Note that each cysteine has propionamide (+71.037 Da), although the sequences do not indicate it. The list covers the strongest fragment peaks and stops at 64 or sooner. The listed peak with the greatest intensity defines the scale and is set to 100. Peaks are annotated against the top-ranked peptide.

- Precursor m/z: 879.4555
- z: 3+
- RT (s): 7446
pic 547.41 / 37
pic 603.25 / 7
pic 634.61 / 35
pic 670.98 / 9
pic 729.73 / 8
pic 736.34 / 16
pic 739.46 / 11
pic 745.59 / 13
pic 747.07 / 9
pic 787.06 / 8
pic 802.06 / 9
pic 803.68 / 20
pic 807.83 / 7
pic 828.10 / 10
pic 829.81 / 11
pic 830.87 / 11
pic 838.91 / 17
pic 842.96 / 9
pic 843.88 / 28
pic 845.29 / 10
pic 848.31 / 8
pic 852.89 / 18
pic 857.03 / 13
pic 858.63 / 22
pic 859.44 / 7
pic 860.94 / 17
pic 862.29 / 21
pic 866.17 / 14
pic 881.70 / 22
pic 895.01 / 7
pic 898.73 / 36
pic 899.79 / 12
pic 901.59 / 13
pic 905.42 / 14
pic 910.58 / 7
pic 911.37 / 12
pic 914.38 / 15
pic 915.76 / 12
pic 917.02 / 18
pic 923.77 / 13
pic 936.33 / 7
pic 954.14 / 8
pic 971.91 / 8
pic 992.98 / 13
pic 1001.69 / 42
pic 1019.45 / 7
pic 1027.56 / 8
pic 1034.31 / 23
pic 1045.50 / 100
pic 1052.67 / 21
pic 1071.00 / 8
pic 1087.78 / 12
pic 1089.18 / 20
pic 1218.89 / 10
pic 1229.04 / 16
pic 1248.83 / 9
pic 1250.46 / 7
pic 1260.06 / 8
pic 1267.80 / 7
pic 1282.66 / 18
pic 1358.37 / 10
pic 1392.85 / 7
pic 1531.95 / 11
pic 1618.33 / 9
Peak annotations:
  547.41 y5+
  603.25 a6+
  634.61 y6+
  670.98 b13++
  736.34 b14++
  802.06 b15++
  848.31 y8+
  862.29 y16++
  895.01 b17++
  905.42 y9+
  914.38 b9+
  954.14 y18++
  1001.69 b19++
  1027.56 b10+
  1034.31 y10+
  1045.50 b20++
  1087.78 y21++
  1089.18 b21++
  1218.89 y23++
Top candidate: ISDFPAVLAINKAMMEGTLSSLDGR, probability 99%
Modified residues: none; Precursor error: +3.7 ppm; Bond coverage: 13 of 24; From protein: Uncharacterized protein (CPZ25_000625, A0A4P9C3F6); Position in protein: 145-169; Stretches of unproven order: I1-S2, D3-F4, P5-V7, L8-A9, N11-A13, T18-L19, L22-R25

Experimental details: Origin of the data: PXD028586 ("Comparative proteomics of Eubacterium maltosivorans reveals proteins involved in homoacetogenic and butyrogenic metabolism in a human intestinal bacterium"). The sample under study is from Eubacterium maltosivorans. The sample: material: cells; time: late exponential phase. Proteins were cut into peptides with trypsin. The instrument was LTQ Orbitrap, and the fragmentation method was CID. Expect fragment mass errors of up to 0.5 m/z.